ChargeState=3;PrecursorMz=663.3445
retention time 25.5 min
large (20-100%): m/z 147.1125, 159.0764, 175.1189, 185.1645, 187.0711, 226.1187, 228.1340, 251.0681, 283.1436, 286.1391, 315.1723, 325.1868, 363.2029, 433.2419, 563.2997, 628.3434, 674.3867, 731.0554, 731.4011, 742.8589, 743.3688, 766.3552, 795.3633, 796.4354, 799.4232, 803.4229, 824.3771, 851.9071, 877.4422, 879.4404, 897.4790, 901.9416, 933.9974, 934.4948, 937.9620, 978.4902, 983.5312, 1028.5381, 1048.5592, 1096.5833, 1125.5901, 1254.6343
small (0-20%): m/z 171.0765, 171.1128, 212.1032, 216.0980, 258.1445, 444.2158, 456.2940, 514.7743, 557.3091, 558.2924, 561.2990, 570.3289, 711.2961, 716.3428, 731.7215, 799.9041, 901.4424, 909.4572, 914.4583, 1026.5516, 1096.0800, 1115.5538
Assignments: 175.1189 y1; 456.2940 y4; 570.3289 y5; 796.4354 y7; 897.4790 y8; 799.4232 y14++; 909.4572 y16++; 937.9620 y17++; 171.1128 b2; 228.1340 b3; 561.2990 y10-H2O++
Call: LGGYLTDENKTPENPAIR, probability 90%
Modifications: none | Theoretical neutral mass: 1987.0011 Da | Mass error: +5.3 ppm

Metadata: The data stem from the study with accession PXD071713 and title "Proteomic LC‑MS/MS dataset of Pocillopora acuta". The sample comes from Pocillopora acuta. Pools of 10 larvae extracted with TFA and neutralised with Tris, reduced (TCEP), alkylated (chloroacetamide), trypsin-digested and C18-desalted. NanoLC on CSH C18 with a 45 min gradient, Q Exactive HF, positive ESI, Top20 DDA. Sample conditions: material: whole larvae (pool of 10); time: stage 4 settler. Proteins were digested with trypsin. Instrument: Q Exactive HF; fragmentation: HCD.